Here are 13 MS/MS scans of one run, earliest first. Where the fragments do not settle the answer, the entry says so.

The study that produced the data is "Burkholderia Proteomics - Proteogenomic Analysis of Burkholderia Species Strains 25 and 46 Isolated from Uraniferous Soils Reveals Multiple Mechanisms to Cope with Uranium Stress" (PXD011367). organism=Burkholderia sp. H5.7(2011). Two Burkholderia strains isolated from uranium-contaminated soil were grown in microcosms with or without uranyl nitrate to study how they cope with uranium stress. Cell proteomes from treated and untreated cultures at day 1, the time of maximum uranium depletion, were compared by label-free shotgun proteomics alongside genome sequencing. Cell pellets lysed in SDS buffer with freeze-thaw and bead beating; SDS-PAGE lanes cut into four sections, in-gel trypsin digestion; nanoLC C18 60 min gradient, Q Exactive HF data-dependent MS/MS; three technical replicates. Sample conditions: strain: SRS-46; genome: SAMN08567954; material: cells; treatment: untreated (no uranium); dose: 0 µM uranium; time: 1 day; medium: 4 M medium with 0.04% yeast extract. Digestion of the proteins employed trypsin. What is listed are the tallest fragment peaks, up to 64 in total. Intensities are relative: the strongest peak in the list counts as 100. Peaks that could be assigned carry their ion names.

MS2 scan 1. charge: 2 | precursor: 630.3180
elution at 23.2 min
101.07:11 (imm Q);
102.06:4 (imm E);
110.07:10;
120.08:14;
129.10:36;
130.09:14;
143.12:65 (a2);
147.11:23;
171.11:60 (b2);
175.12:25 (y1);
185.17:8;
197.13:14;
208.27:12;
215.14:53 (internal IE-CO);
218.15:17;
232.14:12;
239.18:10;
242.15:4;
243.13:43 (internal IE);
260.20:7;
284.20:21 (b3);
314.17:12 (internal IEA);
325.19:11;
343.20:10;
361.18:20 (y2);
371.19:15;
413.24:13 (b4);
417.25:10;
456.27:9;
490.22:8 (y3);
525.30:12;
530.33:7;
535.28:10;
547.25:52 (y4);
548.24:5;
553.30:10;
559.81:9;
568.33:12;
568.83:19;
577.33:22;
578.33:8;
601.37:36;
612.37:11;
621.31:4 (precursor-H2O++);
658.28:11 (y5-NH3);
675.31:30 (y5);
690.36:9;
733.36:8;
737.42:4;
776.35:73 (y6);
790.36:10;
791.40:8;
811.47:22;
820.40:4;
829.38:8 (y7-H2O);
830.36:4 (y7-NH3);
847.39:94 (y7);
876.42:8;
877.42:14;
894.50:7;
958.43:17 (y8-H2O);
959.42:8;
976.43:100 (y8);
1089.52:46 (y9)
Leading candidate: AVIEATQGEE(+57.02)R
Confidence: leaning
Measured neutral mass: 1258.621 Da

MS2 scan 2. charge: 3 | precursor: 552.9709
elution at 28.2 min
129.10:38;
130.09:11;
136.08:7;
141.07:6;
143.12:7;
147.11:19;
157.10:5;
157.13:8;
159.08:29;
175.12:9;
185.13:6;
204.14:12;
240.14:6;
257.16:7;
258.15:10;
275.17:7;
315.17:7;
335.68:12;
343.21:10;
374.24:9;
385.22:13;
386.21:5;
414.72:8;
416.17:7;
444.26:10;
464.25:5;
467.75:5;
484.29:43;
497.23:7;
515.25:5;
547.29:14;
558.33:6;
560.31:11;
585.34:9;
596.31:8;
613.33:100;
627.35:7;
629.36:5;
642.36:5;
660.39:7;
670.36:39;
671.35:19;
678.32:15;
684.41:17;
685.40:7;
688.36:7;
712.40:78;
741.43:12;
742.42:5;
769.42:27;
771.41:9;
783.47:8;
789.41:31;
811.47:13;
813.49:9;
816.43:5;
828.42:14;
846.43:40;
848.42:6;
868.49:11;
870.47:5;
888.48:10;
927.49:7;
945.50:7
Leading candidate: unassigned
Measured neutral mass: 1655.891 Da

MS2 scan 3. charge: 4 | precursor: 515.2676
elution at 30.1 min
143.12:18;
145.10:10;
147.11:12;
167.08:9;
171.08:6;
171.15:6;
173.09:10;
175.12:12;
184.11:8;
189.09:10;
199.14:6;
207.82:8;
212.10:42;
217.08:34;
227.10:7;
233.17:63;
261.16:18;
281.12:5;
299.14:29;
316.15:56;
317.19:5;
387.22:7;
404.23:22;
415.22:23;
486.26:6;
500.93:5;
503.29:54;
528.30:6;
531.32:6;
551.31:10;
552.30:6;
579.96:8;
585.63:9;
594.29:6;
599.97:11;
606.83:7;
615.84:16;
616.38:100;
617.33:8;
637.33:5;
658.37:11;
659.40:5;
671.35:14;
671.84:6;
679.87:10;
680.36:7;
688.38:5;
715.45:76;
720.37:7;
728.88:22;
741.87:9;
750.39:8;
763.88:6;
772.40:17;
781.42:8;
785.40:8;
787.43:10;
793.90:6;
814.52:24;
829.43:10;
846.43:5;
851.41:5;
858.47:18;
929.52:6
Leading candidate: unknown
Measured neutral mass: 2057.041 Da

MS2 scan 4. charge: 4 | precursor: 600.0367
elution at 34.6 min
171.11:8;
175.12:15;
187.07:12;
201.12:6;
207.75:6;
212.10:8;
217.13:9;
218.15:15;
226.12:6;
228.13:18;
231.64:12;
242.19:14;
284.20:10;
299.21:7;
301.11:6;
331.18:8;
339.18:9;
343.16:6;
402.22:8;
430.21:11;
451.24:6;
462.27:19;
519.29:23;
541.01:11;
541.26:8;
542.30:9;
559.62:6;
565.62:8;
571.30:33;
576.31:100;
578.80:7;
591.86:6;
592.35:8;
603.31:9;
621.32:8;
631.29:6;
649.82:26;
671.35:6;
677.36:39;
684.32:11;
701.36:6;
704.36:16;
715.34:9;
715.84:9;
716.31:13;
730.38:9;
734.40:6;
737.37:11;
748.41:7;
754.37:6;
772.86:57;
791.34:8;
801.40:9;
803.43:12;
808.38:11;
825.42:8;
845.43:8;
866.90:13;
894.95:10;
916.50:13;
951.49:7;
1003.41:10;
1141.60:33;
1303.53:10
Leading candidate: none found
Measured neutral mass: 2396.118 Da

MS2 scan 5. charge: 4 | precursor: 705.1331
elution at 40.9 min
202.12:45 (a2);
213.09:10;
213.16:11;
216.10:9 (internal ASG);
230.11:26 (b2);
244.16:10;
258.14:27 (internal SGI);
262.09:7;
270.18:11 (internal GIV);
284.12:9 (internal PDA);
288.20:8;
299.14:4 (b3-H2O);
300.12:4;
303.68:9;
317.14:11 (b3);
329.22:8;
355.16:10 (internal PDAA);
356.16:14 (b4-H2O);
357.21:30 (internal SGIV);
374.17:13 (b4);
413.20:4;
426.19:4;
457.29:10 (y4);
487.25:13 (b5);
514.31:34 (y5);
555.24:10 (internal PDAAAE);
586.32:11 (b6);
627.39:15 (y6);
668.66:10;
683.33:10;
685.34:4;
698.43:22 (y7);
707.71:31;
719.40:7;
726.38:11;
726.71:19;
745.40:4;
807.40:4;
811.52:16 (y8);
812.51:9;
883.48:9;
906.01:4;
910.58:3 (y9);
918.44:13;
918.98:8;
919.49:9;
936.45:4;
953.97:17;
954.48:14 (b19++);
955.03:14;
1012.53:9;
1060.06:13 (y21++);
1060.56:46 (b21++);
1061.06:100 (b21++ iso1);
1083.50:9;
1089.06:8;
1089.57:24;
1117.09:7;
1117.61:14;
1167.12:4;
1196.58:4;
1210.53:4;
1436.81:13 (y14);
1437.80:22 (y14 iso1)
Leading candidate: (+57.02)-TASGIVIPDAAAEKPDQGEVLAIGPGKR
Confidence: tentative
Measured neutral mass: 2816.503 Da

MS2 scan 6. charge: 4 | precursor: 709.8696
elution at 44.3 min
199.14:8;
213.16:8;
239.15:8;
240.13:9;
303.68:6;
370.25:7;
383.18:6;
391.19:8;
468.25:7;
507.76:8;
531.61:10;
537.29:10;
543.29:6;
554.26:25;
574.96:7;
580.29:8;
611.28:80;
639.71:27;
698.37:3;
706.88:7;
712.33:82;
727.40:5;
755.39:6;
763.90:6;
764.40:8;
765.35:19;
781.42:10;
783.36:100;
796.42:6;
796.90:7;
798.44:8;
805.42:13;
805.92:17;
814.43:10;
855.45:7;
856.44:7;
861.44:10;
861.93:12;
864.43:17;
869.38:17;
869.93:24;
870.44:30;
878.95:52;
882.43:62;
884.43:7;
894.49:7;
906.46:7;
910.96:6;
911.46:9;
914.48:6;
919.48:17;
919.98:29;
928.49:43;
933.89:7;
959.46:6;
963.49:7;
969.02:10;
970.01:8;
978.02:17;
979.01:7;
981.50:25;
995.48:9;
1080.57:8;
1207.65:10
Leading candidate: no confident match
Measured neutral mass: 2835.449 Da

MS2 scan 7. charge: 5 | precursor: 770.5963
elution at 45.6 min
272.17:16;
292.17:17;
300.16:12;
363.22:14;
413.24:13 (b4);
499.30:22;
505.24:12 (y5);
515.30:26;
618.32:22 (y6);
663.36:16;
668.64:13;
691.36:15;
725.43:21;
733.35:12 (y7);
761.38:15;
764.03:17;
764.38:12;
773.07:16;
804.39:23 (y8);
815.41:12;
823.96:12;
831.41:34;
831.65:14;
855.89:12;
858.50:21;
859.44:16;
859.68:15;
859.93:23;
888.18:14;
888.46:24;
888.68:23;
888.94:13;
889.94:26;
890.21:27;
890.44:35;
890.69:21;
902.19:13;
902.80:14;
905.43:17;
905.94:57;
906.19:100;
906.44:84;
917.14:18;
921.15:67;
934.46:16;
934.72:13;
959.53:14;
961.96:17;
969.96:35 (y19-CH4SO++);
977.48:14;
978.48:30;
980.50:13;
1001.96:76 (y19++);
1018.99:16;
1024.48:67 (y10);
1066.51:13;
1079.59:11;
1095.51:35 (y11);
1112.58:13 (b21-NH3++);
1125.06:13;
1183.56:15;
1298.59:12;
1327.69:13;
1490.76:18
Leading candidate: LLADIDAGRLPAVTFYKPQGNLNM(+15.99)HAGYADIASGDR as its M+2 isotope
Confidence: tentative
Measured neutral mass: 3847.945 Da (M+2 peak)

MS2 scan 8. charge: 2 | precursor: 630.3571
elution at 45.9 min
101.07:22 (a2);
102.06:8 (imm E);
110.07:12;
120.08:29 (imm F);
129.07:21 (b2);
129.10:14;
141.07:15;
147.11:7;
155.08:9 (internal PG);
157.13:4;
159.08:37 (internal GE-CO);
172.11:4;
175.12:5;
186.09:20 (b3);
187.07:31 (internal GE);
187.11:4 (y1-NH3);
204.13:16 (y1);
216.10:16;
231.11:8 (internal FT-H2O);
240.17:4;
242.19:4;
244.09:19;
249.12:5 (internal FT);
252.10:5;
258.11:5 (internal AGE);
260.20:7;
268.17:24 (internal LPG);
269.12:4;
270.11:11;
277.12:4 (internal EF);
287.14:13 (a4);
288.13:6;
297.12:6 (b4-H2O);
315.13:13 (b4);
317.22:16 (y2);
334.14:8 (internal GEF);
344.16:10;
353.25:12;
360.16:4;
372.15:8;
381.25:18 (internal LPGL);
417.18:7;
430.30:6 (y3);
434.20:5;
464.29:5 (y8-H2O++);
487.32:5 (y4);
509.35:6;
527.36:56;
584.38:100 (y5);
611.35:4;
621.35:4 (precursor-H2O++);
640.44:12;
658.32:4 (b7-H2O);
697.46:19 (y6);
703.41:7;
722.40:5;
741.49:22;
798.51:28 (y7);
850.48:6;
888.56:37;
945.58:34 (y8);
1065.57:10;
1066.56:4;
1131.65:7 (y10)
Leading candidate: GAGEFTLPGLLK(+57.02)
Confidence: doubtful
Other contenders: GAGE(+57.02)FTLPGLLK - doubtful
Positional isomers that this scan does not fully resolve.
Measured neutral mass: 1258.700 Da

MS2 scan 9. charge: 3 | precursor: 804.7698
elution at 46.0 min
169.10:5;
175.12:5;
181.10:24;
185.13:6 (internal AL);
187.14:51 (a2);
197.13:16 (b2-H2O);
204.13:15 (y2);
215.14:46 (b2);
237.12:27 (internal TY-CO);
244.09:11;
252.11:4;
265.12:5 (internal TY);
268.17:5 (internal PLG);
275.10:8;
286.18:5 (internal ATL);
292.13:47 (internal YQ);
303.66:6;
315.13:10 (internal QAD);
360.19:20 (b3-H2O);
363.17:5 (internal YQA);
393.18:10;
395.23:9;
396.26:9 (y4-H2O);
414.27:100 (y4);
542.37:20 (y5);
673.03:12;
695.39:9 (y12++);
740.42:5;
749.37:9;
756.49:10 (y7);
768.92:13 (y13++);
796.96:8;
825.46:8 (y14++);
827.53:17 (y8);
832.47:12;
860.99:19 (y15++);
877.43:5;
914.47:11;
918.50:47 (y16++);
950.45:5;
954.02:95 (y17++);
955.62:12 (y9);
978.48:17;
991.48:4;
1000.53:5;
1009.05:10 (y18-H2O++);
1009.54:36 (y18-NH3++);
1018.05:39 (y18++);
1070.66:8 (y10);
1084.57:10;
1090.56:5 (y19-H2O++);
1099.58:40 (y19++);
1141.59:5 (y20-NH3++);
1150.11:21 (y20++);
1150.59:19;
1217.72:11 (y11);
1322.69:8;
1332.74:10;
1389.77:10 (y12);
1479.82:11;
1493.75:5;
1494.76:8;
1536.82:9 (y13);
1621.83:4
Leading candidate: ITYQADALFD(+57.02)FDKATLKPLGK
Confidence: leaning
Measured neutral mass: 2411.288 Da

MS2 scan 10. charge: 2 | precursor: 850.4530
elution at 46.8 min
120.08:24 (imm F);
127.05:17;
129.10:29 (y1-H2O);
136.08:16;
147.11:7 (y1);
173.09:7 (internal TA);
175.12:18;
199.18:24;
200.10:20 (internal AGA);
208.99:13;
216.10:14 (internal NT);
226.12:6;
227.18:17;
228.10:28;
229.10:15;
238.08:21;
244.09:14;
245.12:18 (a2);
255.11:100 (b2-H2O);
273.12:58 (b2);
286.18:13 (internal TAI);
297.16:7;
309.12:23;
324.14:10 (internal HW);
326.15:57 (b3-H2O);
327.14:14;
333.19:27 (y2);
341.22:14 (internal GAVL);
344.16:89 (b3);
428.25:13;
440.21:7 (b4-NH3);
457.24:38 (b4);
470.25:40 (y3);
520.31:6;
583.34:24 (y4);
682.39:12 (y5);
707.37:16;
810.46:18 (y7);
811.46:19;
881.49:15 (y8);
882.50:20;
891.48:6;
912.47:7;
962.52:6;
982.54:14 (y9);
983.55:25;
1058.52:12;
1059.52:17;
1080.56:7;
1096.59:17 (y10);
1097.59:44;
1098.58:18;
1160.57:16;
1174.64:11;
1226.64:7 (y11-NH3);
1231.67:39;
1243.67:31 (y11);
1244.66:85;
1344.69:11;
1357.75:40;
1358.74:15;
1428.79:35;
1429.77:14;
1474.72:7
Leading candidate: (+57.02)-NTAIFNTAGAVLHWK
Confidence: leaning
Measured neutral mass: 1698.891 Da

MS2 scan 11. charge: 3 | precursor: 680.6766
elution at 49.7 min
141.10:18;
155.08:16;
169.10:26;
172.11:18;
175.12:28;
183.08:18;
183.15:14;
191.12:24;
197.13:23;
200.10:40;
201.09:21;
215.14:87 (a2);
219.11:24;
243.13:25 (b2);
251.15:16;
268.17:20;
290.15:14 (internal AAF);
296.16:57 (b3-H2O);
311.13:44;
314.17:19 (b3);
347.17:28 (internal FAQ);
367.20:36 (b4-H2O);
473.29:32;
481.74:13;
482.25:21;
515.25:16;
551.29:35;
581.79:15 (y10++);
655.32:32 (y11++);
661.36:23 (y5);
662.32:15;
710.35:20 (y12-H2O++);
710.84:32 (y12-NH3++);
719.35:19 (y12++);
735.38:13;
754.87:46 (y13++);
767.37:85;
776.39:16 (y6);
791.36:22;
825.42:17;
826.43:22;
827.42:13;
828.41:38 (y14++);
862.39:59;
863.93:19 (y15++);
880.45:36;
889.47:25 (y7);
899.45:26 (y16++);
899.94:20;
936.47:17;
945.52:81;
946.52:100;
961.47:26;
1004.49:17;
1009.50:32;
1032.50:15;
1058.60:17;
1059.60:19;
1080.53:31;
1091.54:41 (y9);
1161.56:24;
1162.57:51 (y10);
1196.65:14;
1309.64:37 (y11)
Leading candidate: ELAAFAQFASDLDE(+57.02)ATRK
Confidence: leaning
Measured neutral mass: 2039.008 Da

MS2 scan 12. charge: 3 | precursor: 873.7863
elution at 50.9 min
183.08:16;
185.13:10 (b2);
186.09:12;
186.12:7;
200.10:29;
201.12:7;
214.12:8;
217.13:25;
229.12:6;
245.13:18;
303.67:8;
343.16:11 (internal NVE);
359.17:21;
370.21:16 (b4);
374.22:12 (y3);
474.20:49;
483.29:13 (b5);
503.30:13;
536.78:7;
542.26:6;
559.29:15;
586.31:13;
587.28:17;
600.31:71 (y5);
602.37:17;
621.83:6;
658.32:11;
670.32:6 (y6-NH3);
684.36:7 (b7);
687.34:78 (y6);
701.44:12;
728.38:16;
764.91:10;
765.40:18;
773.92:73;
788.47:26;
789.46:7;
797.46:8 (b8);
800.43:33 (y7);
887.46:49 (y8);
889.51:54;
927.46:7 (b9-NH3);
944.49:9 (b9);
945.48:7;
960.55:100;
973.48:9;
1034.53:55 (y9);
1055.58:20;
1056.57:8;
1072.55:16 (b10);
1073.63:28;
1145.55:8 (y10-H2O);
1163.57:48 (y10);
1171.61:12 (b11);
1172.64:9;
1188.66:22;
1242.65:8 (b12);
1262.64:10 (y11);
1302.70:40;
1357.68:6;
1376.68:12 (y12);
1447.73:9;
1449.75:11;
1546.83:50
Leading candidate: LAGQLSNLM(+15.99)QVANVEFSLSPEAQR as its M+1 isotope
Confidence: confident
Calculated monoisotopic mass: 2617.3170 Da; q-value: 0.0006; Measured neutral mass: 2618.337 Da (M+1 peak); Stretches of unproven order: L1-A2, G3-Q4, S6-N7, P20-E21, A22-R24

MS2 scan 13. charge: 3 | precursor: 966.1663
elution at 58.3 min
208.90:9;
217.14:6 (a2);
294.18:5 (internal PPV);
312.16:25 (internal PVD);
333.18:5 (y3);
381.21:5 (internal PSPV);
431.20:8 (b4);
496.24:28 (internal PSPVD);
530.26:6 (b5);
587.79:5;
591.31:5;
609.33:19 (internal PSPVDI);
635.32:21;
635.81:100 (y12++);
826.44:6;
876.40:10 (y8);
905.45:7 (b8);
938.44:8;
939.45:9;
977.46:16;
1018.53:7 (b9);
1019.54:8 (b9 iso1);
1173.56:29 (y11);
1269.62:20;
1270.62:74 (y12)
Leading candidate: MLDAVIDFLPSPVDIPPVTGELEN(+0.98)GEK
Confidence: fairly confident
Calculated monoisotopic mass: 2895.4463 Da; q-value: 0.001; Measured neutral mass: 2895.477 Da; Stretches of unproven order: M1-A4, I6-F8, P10-I15, P17-T19, G20-N24, G25-K27